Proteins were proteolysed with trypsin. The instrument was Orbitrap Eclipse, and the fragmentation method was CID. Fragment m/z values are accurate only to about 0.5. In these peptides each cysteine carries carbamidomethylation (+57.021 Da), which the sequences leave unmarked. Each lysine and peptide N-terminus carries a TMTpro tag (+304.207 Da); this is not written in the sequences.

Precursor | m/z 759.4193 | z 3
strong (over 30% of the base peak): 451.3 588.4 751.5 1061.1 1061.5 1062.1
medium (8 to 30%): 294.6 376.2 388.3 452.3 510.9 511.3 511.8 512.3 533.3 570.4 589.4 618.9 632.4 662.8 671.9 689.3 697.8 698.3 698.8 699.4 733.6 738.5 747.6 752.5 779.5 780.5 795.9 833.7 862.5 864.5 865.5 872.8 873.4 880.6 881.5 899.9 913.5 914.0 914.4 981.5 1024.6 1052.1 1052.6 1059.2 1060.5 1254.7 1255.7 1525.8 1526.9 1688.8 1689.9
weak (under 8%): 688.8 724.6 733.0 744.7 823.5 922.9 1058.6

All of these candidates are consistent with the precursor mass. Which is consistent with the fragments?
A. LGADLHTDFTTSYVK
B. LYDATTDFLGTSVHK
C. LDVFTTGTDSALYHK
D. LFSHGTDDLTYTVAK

C, sequence LDVFTTGTDSALYHK.

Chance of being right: 0.99
Peak labels:
588.4,y2
451.3,y1
751.5,y3
779.5,b4
589.4,y2 13C
914.0,b14^2+
511.8,y6^2+
880.6,b5
697.8,b11-18^2+
632.4,b3
1254.7,b9
1255.7,b9 13C
452.3,y1 13C
570.4,y2-18 or b8^2+
872.8,y13^2+
864.5,y4
533.3,b2
376.2,y3^2+
881.5,b5 13C
1689.9,b13 13C
780.5,b4 13C
752.5,y3 13C
510.9,b7-18^2+
618.9,b9-18^2+
1525.8,b12
1688.8,b13
865.5,y4 13C
981.5,b6
862.5,b5-18